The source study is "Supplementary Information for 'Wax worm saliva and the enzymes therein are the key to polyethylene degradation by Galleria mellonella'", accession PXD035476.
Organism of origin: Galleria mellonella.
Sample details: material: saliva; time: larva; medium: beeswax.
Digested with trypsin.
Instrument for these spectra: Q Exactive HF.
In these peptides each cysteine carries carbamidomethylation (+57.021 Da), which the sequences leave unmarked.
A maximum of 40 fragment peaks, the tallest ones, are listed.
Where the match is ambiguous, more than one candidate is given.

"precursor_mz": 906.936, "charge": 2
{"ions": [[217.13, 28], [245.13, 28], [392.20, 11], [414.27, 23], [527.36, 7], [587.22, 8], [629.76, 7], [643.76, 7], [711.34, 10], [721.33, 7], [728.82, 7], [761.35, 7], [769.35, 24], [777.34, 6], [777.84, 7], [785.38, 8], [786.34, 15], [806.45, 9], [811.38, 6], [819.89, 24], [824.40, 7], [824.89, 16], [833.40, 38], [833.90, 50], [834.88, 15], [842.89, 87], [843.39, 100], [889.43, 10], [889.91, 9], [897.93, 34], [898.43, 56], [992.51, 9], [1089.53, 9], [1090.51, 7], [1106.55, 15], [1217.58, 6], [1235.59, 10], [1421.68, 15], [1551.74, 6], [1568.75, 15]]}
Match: FPFWENGEQLIGPLK and a calcium ion in place of two protons (+37.947 Da), position not fixed by the fragments 90%
Source protein: Arylphorin (LOC113516268, Q24995)
Protein's organism: Galleria mellonella
Precursor neutral mass: 1811.857 Da
Peak assignments: 217.13 a2, 245.13 b2, 392.20 b3, 414.27 y4, 527.36 y5, 711.34 y12++, 824.40 y14-H2O++, 824.89 y14-NH3++, 833.40 y14++, 833.90 y14++ isotope, 897.93 parent-H2O++, 898.43 parent-NH3++, 992.51 y9, 1089.53 y10-NH3, 1106.55 y10, 1217.58 y11-H2O, 1235.59 y11, 1421.68 y12, 1568.75 y13